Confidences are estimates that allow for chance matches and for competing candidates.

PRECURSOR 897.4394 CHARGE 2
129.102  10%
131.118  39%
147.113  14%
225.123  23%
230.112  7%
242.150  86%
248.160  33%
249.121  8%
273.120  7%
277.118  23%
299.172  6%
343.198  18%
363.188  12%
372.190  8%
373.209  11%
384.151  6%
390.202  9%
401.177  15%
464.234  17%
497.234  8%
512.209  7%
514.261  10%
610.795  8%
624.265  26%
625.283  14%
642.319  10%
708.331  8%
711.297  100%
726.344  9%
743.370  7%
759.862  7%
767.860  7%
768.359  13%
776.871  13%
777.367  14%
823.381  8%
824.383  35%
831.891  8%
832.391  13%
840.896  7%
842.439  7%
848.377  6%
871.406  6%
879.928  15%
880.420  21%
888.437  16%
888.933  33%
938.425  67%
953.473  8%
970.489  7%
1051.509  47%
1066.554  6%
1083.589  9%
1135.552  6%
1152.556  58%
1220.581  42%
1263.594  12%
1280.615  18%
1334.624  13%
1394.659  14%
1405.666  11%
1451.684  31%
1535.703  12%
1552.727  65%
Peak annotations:
147.113	y1 +K
248.160	y2 +T
363.188	y3 +D
464.234	y4 +T
624.265	y5 +C(cam)
711.297	y6 +S
824.383	y7 +I
938.425	y8 +N
1051.509	y9 +L
1152.556	y10 +T
1280.615	y11 +Q
1394.659	y12 +N
1451.684	y13 +G
726.344	y13++
1552.727	y14 +T
776.871	y14++
840.896	y15++ +Q
242.150	b2 +IQ
343.198	b3 +T
514.261	b5 +GN
642.319	b6 +Q
743.370	b7 +T
970.489	b9 +LN
1083.589	b10 +I
129.102	y1-H2O
1263.594	y11-NH3
1535.703	y14-NH3
767.860	y14-H2O++
768.359	y14-NH3++
831.891	y15-H2O++
832.391	y15-NH3++
225.123	b2-NH3
497.234	b5-NH3
953.473	b9-NH3
1066.554	b10-NH3
888.437	p-H2O++
888.933	p-NH3++
230.112	internal QT
273.120	internal TGN
401.177	internal QTGN
777.367	y14++ 13C
Interpretation: IQTGNQTLNISC(cam)TDTK, 99%
Modifications: carbamidomethylation on C12
Calculated monoisotopic mass: 1792.8625 Da
Precursor mass error: +1.0 ppm
Order not fixed by the main ion series: none
Likely also present: EFIANPYNDETKPEK, 2+, precursor 897.93. Ions: b2 277.118, y3 373.209, b3 390.202, y10 1220.581, y11 1334.624, y12 1405.666

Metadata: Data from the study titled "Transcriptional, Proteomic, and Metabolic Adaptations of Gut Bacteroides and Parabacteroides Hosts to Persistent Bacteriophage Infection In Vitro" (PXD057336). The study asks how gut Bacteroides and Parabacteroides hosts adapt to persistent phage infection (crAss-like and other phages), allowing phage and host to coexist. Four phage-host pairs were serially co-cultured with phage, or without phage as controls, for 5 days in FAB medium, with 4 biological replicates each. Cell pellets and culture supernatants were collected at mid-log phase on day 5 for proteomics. Digestion of the proteins employed trypsin. Peptides were fragmented with HCD and the spectra were recorded on Orbitrap Exploris 480.